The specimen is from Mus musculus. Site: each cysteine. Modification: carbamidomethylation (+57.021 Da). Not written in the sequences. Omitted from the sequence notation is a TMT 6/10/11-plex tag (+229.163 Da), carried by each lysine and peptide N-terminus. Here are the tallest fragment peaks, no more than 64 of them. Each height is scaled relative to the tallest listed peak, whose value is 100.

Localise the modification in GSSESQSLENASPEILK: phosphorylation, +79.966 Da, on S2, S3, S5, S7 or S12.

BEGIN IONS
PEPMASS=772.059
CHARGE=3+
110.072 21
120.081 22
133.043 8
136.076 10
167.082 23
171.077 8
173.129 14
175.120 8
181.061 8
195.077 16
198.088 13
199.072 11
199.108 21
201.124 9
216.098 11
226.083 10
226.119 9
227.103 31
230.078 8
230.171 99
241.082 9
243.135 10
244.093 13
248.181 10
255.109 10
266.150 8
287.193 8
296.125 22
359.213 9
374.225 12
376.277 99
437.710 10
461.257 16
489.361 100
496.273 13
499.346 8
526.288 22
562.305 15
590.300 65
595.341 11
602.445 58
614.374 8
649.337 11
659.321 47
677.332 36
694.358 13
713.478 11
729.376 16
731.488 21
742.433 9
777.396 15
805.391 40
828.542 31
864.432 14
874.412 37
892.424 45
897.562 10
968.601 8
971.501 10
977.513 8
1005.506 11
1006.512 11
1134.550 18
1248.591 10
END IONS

What is seen for b7 at 892.424, b9 at 1134.550 and b10 at 1248.591 fits S12 and does not fit S7. Localization to S12 is in line with b5 at 677.332, b6 at 805.391 and b7 at 892.424; localization to S5 is not. Agreement with b4 at 590.300, b6 at 805.391 and b7 at 892.424 is found for S12 but not for S3. GSSESQSLENAS(+79.97)PEILK, modified at S12.

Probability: 99%
Explained peaks:
y1: 376.277
y2: 489.361
y3: 602.445
y4: 731.488
y5: 828.542
b1: 287.193
b2: 374.225
b3: 461.257
b4: 590.300
b5: 677.332
b6: 805.391
b7: 892.424
b8: 1005.506
b9: 1134.550
b10: 1248.591
y4-H2O: 713.478
y6-H3PO4: 897.562
y7-H3PO4: 968.601
b5-H2O: 659.321
b7-H2O: 874.412
a4: 562.305
a5: 649.337
a6: 777.396
a7: 864.432
a8: 977.513
int(SL-CO): 173.129
int(SQ-H2O): 198.088
int(PE-CO): 199.108
int(SL): 201.124
int(SQ): 216.098
int(EN-H2O): 226.083
int(PE): 227.103
int(LE): 243.135
int(EN): 244.093
cleaved tag: 230.171
b8 M+1: 1006.512